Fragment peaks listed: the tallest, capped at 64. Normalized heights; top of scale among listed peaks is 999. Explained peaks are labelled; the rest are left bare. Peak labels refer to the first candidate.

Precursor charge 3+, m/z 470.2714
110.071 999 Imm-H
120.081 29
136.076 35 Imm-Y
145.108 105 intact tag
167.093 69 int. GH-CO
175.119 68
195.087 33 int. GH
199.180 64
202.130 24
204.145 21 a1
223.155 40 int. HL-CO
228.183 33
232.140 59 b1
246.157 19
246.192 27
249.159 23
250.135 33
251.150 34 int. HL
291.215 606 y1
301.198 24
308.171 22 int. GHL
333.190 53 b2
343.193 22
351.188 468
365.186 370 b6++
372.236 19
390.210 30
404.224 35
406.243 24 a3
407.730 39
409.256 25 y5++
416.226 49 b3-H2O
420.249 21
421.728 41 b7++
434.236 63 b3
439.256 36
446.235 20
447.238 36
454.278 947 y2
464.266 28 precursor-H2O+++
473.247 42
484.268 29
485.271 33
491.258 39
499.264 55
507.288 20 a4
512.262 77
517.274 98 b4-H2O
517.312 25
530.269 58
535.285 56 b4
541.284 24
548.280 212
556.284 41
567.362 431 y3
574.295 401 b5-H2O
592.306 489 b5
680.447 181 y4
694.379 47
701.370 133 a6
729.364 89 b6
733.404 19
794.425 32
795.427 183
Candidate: (itraq4)-STTTGHLIYK(itraq4)
Match probability: 99%
PTMs: an iTRAQ 4-plex tag on the N-terminus and an iTRAQ 4-plex tag on K10
Molecular formula: C58[13C]6H105N15[15N]2O18
Calculated mass: 1407.7965 Da
Matched intensity: 74%
Bond coverage: 9 of 9
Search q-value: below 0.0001

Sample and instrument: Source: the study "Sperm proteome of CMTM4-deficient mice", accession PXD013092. The sample derives from Mus musculus. Sample conditions: material: sperm; itraq mix: Cmtm4 knockout and wild type. Cleavage enzyme: trypsin. Data acquired on Q Exactive.